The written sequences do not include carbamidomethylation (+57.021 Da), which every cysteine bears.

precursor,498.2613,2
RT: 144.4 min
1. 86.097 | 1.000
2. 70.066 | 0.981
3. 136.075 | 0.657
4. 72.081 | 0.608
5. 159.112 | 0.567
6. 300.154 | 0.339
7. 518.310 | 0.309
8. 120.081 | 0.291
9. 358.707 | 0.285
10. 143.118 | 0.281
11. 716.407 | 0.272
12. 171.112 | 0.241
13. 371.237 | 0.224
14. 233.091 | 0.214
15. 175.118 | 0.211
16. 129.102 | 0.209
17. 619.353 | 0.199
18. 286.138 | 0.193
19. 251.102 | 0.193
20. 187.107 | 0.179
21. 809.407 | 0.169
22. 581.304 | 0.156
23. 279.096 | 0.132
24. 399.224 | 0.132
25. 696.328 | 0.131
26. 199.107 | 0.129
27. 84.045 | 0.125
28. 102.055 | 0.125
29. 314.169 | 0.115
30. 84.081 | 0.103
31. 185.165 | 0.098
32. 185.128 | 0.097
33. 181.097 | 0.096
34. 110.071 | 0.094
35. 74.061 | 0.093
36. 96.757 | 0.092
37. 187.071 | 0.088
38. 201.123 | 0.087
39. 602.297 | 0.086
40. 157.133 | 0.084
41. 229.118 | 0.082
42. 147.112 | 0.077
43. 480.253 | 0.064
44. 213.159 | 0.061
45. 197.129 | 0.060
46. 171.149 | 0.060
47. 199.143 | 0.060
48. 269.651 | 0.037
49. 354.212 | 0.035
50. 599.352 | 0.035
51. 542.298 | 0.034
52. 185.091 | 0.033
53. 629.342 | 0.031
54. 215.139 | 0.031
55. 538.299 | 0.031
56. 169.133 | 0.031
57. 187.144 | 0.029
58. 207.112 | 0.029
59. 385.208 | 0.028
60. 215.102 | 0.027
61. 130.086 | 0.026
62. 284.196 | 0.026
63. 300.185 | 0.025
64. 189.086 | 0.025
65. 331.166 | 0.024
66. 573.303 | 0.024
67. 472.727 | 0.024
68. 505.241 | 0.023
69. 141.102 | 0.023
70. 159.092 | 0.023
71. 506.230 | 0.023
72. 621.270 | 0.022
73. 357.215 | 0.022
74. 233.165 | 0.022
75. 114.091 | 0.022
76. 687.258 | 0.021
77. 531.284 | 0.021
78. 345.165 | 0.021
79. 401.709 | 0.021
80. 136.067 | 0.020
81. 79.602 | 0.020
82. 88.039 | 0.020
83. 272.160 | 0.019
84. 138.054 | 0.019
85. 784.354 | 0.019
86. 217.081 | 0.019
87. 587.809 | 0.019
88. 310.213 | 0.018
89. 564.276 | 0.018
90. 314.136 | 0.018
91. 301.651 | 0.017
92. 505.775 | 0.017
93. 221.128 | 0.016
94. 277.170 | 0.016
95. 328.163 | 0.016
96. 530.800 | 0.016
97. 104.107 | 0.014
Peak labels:
y1 +R	175.118
y4 +SFA	480.253
y5 +T	581.304
y6 +D	696.328
y7 +L	809.407
b2 +SV	187.107
y5-NH3	564.276
a2	159.112
imm V	72.081
imm T	74.061
imm L/I	86.097
imm D	88.039
imm F	120.081
Best candidate: SVLDTSFAR - secure, 99%
Elemental formula: C43H70N12O15 | Error: -0.3 ppm | Stretches of unproven order: S1-V2, S6-A8
Probably co-isolated: YDPTFPVR (2+, m/z 497.75): b2 279.096, y3 371.237, y4 518.310, y5 619.353, y6 716.407

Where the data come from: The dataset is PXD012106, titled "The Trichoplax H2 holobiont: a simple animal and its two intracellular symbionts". The material is from Trichoplax sp. H2. Sample conditions: material: whole animals. Enzyme: trypsin. Mass spectrometer Q Exactive, fragmentation HCD.